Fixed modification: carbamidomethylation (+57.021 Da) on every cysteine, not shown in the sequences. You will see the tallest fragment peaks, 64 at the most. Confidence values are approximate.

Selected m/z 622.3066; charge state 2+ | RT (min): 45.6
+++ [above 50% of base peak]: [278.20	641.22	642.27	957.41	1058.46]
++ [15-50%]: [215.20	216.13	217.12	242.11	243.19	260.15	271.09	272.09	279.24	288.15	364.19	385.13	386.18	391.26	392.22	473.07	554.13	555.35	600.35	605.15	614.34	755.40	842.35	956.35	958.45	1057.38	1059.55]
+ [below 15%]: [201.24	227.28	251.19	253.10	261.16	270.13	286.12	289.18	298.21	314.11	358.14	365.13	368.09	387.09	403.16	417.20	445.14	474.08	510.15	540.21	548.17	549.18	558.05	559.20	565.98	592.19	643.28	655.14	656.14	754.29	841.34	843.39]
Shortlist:
* WTDSISYLMK [99%]
Mods: none
Elemental formula: C57H86N12O17S
Monoisotopic mass: 1242.5955 Da
Matched intensity: 25%
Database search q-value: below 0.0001
Protein's organism: Bacillus subtilis
Precursor neutral mass: 1242.599 Da
Residues the ladder does not order: M9-K10
Fragment matches:
y(2)	278.20
y(3)	391.26
y(4)	554.13
y(5)	641.22
y(6)	754.29
y(7)	841.34
y(8)	956.35
y(9)	1057.38
b(2)	288.15
b(3)	403.16
b(2)-H2O	270.13
b(3)-H2O	385.13
a(2) or y(2)-H2O	260.15

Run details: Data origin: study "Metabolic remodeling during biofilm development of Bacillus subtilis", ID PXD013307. Organism: Bacillus subtilis subsp. subtilis NCIB 3610 = ATCC 6051 = DSM 10. Recorded for this sample: strain: NCIB 3610; material: pellicle biofilm cells; time: 32 h. The peptides come from proteins digested with trypsin. Note that fragmentation was by HCD. Low-resolution MS/MS; allow 0.5 m/z on fragment masses.